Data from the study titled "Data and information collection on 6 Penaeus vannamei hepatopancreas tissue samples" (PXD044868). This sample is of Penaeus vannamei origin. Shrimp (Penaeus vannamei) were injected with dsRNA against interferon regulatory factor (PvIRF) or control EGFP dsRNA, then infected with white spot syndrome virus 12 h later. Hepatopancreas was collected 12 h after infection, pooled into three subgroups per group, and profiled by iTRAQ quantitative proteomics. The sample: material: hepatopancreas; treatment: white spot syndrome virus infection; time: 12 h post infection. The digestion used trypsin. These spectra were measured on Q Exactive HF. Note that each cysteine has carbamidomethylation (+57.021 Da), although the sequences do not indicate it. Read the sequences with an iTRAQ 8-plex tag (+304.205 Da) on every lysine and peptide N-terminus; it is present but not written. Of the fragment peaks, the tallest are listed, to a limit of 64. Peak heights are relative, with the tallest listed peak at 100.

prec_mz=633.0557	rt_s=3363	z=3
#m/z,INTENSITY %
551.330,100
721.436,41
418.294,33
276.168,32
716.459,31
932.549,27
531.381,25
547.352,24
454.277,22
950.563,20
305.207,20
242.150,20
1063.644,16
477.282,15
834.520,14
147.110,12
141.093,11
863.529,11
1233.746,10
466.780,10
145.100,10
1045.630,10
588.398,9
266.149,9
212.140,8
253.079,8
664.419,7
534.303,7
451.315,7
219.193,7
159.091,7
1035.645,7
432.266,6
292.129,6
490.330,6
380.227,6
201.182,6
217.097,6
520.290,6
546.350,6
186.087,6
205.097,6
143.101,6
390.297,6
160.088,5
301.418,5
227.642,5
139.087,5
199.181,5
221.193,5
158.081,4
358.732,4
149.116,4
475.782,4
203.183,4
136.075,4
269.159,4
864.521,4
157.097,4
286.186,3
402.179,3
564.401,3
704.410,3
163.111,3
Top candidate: LLGQFSLIGIPPAPR[Methyl], 90%
PTMs: methylation on R15
Calculated mass: 1896.1504 Da
Mass error: -2.7 ppm
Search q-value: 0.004
Residues the ladder does not order: P12-A13, P14-R15
Peak labels:
551.33: y5
721.44: y7
418.29: b1
276.17: y5^2
716.46: b4
932.55: b6-H2O
531.38: b2
454.28: y4
950.56: b6
1063.64: b7
834.52: y8
863.53: b5
1233.75: b9
1045.63: b7-H2O
588.40: b3
266.15: int PPA
664.42: y6
534.30: y5-NH3
1035.65: a7
186.09: int GQ
390.30: a1
227.64: y4^2
269.16: y2-NH3
286.19: y2
704.41: y7-NH3